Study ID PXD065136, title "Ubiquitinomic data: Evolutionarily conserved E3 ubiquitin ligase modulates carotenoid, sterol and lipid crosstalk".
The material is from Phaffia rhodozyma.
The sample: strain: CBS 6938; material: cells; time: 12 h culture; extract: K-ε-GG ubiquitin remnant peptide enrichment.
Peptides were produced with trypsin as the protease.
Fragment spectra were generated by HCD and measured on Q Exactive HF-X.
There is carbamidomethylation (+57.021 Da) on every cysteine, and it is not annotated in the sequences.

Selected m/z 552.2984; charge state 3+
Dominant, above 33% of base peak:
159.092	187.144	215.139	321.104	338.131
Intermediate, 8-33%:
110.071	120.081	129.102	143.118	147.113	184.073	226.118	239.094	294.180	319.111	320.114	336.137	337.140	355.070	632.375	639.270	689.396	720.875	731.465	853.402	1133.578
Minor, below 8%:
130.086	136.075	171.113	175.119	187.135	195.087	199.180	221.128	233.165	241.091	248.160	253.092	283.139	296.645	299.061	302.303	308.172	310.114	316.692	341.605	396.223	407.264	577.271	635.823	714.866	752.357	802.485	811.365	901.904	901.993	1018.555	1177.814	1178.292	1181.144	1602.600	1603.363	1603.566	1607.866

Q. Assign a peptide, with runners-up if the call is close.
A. TLIGHDSELGPQIFK
Estimated confidence: 99%
Not ruled out: none

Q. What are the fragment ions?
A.
immonium H: 110.07
immonium F: 120.08
y1-H2O: 129.10
y1-NH3: 130.09
y1: 147.11
a2: 187.14
b2: 215.14
internal-GPQ: 283.14
y2: 294.18
internal-IGH: 308.17
internal-GHD: 310.11
y5²⁺: 316.69
internal-LGPQ: 396.22
y3: 407.26
y5: 632.38
y11²⁺: 635.82
y6: 689.40
y13²⁺: 720.88
y7: 802.49
b8: 853.40
y9: 1018.56
y10: 1133.58

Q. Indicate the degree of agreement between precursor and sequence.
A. Calculated m/z: 552.2982; error: +0.5 ppm.

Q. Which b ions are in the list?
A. b2 and b8.